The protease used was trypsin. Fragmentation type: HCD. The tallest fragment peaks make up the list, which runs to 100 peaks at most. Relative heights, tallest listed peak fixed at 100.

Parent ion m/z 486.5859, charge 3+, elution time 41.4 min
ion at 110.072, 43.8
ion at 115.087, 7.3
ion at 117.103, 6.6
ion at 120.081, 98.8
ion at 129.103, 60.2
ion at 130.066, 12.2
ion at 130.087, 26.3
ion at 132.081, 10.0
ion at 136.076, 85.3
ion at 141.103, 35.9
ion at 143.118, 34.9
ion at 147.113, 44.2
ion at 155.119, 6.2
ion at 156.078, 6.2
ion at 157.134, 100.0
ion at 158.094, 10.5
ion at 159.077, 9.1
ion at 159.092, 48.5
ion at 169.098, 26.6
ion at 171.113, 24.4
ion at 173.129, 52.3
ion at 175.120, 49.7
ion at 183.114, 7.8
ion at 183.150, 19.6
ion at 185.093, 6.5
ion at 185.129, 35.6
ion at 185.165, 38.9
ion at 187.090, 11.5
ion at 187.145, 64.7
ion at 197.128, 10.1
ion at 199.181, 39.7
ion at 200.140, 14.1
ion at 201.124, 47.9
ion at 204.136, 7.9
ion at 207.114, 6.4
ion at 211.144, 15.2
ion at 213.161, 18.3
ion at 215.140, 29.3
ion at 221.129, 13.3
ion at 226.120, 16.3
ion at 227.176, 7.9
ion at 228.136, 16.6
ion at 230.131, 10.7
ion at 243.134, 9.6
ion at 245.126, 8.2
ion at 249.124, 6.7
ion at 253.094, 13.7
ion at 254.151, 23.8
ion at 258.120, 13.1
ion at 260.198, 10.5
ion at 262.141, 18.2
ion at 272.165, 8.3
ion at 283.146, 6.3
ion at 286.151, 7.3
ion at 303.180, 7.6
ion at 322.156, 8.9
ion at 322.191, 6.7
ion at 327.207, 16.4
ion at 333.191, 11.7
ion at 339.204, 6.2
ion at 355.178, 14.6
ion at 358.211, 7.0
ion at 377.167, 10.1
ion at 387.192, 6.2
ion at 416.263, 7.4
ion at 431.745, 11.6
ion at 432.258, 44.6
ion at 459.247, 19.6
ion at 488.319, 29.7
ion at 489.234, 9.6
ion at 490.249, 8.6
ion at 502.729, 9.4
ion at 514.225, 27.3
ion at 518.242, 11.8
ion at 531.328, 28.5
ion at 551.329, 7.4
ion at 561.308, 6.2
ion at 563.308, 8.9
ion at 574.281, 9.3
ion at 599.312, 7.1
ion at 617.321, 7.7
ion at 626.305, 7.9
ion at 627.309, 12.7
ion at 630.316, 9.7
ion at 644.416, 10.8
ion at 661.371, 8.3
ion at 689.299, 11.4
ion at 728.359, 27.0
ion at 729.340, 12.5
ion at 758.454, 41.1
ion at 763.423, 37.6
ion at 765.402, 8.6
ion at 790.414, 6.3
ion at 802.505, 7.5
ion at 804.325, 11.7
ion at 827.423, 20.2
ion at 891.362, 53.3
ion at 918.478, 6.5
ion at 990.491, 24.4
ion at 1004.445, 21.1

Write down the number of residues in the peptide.
It contains 12 residues.

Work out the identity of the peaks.
110.072 Imm-H, 129.103 y1-H2O, 130.087 y1-NH3, 136.076 Imm-Y, 147.113 y1, 159.092 Imm-W, 183.150 a2, 211.144 b2, 262.141 y2, 355.178 internal PAW, 377.167 y3, 514.225 y4, 518.242 internal PAWY, 627.309 y5, 728.359 y6, 827.423 y7, 990.491 y8

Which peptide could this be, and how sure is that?
* IPAWYVTLHDDK 99%